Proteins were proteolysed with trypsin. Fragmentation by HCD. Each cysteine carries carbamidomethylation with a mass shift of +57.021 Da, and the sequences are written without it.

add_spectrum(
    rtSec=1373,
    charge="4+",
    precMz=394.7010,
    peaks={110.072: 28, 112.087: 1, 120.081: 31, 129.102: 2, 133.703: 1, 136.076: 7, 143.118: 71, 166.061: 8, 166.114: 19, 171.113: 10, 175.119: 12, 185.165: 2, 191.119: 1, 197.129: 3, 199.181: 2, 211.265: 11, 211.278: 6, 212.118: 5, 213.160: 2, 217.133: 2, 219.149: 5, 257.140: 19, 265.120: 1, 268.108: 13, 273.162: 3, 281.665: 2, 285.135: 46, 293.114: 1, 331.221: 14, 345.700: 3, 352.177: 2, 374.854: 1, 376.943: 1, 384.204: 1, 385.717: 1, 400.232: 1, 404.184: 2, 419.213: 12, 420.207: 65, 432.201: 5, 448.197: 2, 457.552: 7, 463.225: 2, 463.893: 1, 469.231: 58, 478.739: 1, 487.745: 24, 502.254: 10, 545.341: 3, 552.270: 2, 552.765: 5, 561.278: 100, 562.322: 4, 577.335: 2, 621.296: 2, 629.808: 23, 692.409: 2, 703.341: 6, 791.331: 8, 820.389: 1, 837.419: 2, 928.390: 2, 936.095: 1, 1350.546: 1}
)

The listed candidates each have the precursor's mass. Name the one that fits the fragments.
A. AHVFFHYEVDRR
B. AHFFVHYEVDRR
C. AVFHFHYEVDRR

Option C.

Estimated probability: 99%
Peaks accounted for: 561.278 [y(8)^2], 143.118 [a(2)], 420.207 [y(9)^3], 469.231 [y(10)^3], 285.135 [int(FH)], 120.081 [immonium F], 110.072 [immonium H], 487.745 [y(7)^2], 629.808 [y(9)^2], 257.140 [int(FH-CO)], 166.114 [y(2)^2], 331.221 [y(2)], 419.213 [y(6)^2], 175.119 [y(1)], 171.113 [b(2)], 502.254 [y(11)^3], 136.076 [immonium Y], 703.341 [y(10)^2], 432.201 [int(FHF)], 552.765 [y(8)-NH3^2], 273.162 [y(4)^2], 448.197 [int(FHY)], 552.270 [y(8)-H2O^2], 352.177 [y(10)^4], 621.296 [y(9)-NH3^2], 837.419 [y(6)], 293.114 [int(YE)], 112.087 [immonium R-NH3], 384.204 [int(VFH)], 376.943 [y(11)^4], 820.389 [y(6)-NH3], 478.739 [y(7)-H2O^2], 265.120 [int(YE-CO)]